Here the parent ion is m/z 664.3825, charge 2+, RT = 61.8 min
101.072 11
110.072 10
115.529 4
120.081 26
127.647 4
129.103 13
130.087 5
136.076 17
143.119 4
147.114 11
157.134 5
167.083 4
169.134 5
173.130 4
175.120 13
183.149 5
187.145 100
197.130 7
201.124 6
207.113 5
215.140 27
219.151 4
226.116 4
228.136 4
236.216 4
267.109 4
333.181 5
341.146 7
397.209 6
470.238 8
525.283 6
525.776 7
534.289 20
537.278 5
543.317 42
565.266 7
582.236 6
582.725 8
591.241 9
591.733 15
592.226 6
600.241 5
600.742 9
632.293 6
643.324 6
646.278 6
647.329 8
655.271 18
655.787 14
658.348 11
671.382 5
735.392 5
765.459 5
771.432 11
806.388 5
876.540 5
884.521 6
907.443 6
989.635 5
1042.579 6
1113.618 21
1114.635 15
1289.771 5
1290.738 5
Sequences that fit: {"TIAGTILDPLADK": 0.99}
PTMs: none
Formula: C59H102N14O20
Calculated monoisotopic mass: 1326.7395 Da
Error: +8.3 ppm
Backbone bonds with an ion: 8 of 12
From protein: Cardiolipin synthase (CMP-forming) (CRD1, Q07560)
Taxon: Saccharomyces cerevisiae
Precursor neutral mass: 1326.750 Da
Explained peaks:
y1-H2O 129.103
y1-NH3 130.087
y1 147.114
a2 187.145
b2-H2O 197.130
b2 215.140
y3 333.181
internal-DPLA 397.209
y5 543.317
y6 658.348
y7 771.432
y8 884.521
y10 1042.579
y11 1113.618

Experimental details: Taxonomy: Saccharomyces cerevisiae. Recorded for this sample: material: mitochondria; genotype: wild type; method: Orbitrap Exploris 480, DDA positive mode. Digestion enzyme: trypsin. The method of fragmentation was HCD.